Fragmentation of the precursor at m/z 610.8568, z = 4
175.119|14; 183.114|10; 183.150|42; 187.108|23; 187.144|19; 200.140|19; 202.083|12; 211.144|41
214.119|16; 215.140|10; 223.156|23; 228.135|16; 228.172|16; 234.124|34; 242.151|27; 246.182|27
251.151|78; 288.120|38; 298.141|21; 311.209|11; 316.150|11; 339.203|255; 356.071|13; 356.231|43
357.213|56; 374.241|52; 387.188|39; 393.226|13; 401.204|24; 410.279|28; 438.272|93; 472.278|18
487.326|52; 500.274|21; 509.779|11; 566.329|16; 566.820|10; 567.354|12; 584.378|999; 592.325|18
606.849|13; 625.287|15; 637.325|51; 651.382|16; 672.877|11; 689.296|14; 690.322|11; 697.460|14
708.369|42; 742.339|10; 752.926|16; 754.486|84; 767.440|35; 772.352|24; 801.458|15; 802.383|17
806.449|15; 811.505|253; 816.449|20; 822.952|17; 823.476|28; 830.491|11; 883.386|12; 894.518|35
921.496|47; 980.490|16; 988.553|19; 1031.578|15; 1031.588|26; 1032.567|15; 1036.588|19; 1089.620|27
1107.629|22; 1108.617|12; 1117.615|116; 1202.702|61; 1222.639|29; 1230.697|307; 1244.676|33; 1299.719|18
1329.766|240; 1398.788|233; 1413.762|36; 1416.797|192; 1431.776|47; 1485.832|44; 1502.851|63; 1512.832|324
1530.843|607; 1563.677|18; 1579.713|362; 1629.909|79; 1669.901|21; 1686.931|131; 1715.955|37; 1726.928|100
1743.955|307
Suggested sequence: VSEALHAGRPVIVSNVGGIPLQVK - confident
Theoretical neutral mass: 2439.3962 Da | Precursor mass error: +0.8 ppm | Neutral mass: 2439.398 Da | Order taken from the database: V1-S2, G8-R9, V23-K24
Fragment assignments: 584.378 (y5), 1530.843 (b15), 1512.832 (b15-H2O), 1230.697 (b12), 1743.955 (b18), 339.203 (int. PLQ), 811.505 (y8), 1329.766 (b13), 1398.788 (b14-H2O), 1416.797 (b14), 1686.931 (b17), 1117.615 (b11), 1726.928 (b18-NH3), 438.272 (int. PLQV), 754.486 (y7), 1629.909 (b16), 251.151 (int. LH), 1502.851 (a15), 1202.702 (a12), 357.213 (y3-NH3), 487.326 (y4), 374.241 (y3), 637.325 (b6), 921.496 (b9), 356.231 (y3-H2O), 183.150 (int. IP-CO), 708.369 (b7), 211.144 (int. IP), 387.188 (b4), 288.120 (int. SEA), 1715.955 (a18), 242.151 (int. LQ), 1089.620 (a11), 246.182 (y2), 401.204 (int. SEAL), 187.108 (b2), 223.156 (int. LH-CO), 1669.901 (b17-NH3), 500.274 (b5), 298.141 (b3-H2O), 200.140 (int. QV-CO), 472.278 (a5), 214.119 (int. NV), 228.172 (y2-H2O), 228.135 (int. QV), 806.449 (b16-H2O 2+), 697.460 (y6), 393.226 (int. ALHA), 606.849 (b12-H2O 2+), 202.083 (int. SN), 567.354 (y5-NH3), 316.150 (b3), 509.779 (b10 2+)

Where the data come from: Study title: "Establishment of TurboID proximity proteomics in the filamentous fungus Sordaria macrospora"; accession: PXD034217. The sample originates from Sordaria macrospora. The study establishes TurboID-based proximity labeling (BioID) in the filamentous fungus Sordaria macrospora, using the STRIPAK complex interactor SCI1 as bait. Four biological replicates of a deletion strain complemented with SCI1-TurboID and four of a control strain expressing free TurboID were biotin-boosted, and biotinylated proteins were affinity-enriched and quantified label-free. The enzyme used for digestion was trypsin. These spectra were measured on Q Exactive HF. Where isotope peaks gave a fragment's charge, it was converted to its singly charged m/z.